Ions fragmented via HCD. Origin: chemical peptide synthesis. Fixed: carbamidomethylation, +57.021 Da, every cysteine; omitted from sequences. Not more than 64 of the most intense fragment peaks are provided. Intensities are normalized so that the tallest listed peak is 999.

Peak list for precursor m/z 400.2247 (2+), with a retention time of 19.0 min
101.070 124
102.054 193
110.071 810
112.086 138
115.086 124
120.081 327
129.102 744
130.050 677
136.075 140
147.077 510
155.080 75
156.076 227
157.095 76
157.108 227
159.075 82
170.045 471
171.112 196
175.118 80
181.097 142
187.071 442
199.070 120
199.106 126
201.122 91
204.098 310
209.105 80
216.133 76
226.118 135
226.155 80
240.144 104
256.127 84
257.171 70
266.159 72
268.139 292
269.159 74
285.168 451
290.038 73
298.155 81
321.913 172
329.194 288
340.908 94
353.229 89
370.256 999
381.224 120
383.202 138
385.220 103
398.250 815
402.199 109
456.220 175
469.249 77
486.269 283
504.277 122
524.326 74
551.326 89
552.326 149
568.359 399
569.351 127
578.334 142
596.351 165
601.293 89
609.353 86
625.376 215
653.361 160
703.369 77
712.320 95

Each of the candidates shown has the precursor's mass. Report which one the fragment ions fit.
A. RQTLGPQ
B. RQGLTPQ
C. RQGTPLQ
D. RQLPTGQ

Answer: D (RQLPTGQ). b and y ion matches: 3 for A, 3 for B, 3 for C and 6 for D.

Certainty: high, 95%
Peak labels: 147.077 -> y1 +Q; 204.098 -> y2 +G; 402.199 -> y4 +PT; 285.168 -> b2 +RQ; 398.250 -> b3 +L; 596.351 -> b5 +PT; 130.050 -> y1-NH3; 187.071 -> y2-NH3; 268.139 -> b2-NH3; 381.224 -> b3-NH3; 257.171 -> a2; 370.256 -> a3; 568.359 -> a5; 256.127 -> internal-PTG; 101.070 -> imm Q; 112.086 -> imm R-NH3